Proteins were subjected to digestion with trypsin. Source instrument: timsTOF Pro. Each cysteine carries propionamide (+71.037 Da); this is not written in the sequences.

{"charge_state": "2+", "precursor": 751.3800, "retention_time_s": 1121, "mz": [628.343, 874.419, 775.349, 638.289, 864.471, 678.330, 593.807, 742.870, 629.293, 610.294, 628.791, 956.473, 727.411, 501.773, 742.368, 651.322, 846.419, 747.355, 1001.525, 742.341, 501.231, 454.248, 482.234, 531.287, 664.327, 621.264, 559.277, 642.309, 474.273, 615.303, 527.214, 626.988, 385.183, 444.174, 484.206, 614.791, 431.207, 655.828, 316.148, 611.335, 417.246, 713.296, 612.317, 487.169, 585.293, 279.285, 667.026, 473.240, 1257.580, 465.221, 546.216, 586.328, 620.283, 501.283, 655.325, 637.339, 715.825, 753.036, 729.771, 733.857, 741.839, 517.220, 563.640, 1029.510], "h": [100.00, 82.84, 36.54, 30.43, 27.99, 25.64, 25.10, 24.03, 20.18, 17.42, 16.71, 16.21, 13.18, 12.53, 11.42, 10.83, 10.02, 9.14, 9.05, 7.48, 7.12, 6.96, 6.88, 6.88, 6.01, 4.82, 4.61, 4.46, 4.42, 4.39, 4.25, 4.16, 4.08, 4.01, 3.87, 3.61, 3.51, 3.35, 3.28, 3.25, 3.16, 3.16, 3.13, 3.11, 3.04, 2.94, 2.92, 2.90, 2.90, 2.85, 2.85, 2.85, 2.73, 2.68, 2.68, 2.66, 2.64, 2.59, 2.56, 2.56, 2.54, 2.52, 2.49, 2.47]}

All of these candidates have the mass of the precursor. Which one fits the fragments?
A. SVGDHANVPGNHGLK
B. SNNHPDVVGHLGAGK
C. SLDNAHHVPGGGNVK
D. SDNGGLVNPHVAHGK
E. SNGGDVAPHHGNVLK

(C)
Matched fragment ions of the b and y series: 1 for A, 1 for B, 16 for C, 1 for D and 1 for E.

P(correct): 99%
Peak assignments: b3 at 316.148, y4 at 417.246, a5 at 473.240, y5 at 474.273, internal PGGGNV at 482.234, b5-NH3 at 484.206, b5 at 501.231, y6 at 531.287, y12-NH3^2+ at 585.293, y12^2+ at 593.807, a6 at 610.294, b6-H2O at 620.283, b6-NH3 at 621.264, y7 at 628.343, b13^2+ at 628.791, b13^2+ isotope at 629.293, b6 at 638.289, y13^2+ at 651.322, b14^2+ at 678.330, y8 at 727.411, precursor-H2O^2+ at 742.368, precursor-NH3^2+ at 742.870, a7 at 747.355, b7 at 775.349, a8 at 846.419, y9 at 864.471, b8 at 874.419, y10 at 1001.525